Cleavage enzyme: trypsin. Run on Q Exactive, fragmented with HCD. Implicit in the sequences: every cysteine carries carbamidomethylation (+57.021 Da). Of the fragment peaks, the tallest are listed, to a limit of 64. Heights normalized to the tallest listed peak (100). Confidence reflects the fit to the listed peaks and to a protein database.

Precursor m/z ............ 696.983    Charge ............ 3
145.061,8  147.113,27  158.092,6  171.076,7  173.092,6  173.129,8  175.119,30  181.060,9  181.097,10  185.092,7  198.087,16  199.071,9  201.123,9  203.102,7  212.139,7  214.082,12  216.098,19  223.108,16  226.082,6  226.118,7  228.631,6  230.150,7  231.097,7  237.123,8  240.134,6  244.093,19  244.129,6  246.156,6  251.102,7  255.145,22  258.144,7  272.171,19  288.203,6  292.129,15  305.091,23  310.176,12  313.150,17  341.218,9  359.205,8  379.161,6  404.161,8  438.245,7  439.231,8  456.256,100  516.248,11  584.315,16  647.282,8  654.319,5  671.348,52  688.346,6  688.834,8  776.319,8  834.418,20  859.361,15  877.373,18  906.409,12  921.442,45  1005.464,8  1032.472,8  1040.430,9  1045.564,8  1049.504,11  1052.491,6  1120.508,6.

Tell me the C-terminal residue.
Arginine, written R.

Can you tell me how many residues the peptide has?
Number of residues: 18.

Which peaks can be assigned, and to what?
145.061 → b2
158.092 → y1-NH3
175.119 → y1
185.092 → PS internal
198.087 → QS-H2O internal
203.102 → ET-CO internal
216.098 → QS internal
223.108 → SY-CO internal
226.118 → QP internal
228.631 → y4²⁺
231.097 → ET internal
244.129 → KD internal
251.102 → SY internal
255.145 → y2-NH3
272.171 → y2
292.129 → YQ internal
305.091 → b3
313.150 → SQP internal
359.205 → y3
379.161 → YQS internal
404.161 → b4
438.245 → y4-H2O
439.231 → y4-NH3
456.256 → y4
516.248 → y9-H2O²⁺
584.315 → y5
647.282 → b6
654.319 → y6-NH3
671.348 → y6
776.319 → b7
834.418 → y7
859.361 → b8-H2O
877.373 → b8
921.442 → y8
1032.472 → y9-NH3
1040.430 → b9
1049.504 → y9

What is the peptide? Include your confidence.
  SGCVKDETYQSYSQPSPR [near certain]

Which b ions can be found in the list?
b2, b3, b4, b6, b7, b8 and b9.

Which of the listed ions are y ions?
y1, y2, y3, y4, y5, y6, y7, y8 and y9.

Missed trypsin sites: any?
1 missed: after K5.